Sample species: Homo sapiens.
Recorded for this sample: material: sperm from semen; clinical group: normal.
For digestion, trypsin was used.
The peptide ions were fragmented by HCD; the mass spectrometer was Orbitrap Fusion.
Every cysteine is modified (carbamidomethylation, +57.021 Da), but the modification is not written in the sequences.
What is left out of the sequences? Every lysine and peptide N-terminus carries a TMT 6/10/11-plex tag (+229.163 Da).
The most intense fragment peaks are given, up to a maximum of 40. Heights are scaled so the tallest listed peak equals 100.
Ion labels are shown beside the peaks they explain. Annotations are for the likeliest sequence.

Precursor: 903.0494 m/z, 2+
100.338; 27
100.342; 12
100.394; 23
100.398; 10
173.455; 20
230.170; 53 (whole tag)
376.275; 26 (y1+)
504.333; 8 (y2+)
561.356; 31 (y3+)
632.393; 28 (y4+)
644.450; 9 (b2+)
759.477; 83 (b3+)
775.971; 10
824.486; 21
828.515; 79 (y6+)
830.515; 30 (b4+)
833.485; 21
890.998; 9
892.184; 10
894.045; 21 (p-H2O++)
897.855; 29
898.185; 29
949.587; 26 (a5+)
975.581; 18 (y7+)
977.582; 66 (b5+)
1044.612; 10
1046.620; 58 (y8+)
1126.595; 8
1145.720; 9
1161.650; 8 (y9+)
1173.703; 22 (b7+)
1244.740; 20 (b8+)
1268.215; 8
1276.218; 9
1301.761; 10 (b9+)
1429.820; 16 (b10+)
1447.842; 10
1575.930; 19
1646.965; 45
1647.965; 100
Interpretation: GKDAFPVAGQK, near certain, 99%
PTMs: only the fixed ones; Formula: C74[13C]12H140N17[15N]3O21; Calculated monoisotopic mass: 1804.0816 Da; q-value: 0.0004; Order not shown by the fragments: G1-K2, P6-V7